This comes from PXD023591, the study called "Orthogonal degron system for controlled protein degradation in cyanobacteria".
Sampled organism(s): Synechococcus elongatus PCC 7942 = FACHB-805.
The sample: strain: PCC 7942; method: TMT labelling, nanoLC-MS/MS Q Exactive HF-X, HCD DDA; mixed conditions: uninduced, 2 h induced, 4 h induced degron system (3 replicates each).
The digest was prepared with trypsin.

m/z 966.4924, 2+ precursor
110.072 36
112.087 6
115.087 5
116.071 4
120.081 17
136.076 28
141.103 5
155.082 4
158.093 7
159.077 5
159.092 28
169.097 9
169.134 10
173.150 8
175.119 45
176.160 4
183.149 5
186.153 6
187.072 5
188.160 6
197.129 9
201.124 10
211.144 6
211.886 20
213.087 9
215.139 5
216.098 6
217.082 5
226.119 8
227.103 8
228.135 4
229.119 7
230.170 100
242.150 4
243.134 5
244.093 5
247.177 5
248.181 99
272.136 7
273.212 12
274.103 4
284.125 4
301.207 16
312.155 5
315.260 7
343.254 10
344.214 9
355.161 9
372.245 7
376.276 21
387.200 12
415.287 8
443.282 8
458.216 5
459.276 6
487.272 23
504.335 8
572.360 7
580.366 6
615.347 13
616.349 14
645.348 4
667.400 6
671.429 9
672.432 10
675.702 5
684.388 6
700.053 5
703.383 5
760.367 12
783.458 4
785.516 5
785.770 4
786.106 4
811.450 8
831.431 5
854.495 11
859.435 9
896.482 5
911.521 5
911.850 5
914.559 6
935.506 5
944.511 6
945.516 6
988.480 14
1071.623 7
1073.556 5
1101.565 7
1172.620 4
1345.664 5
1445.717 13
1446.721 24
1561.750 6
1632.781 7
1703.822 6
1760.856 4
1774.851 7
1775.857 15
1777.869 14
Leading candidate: [TMT6plex]-AADGSEVELWGLWNR [almost certain, 99%]
Mods: a TMT 6/10/11-plex tag on the N-terminus
Chemical formula: C84[13C]4H131N22[15N]O26
Monoisotopic mass: 1930.9740 Da
Precursor error: -1.9 ppm
Cleavages seen: 9 of 14
Source protein: LL-diaminopimelate aminotransferase (dapL, Q31PY6)
Observed mass: 1930.970 Da
Order not shown by the fragments: G4-E6, G11-N14
Ions assigned: {"immonium R-NH3": 112.087, "y_1-NH3": 158.093, "immonium W": 159.092, "y_1": 175.119, "whole tag": 230.170, "ADG internal": 244.093, "y_2-NH3": 272.136, "a_1": 273.212, "GSE internal": 274.103, "b_1": 301.207, "b_2": 372.245, "y_3-NH3": 458.216, "a_3": 459.276, "b_3": 487.272, "y_5": 645.348, "b_6": 760.367, "y_6": 831.431, "b_7": 859.435, "y_7": 944.511, "y_7 M+1": 945.516, "b_8": 988.480, "y_8": 1073.556, "b_9": 1101.565, "y_9": 1172.620, "y_12": 1445.717}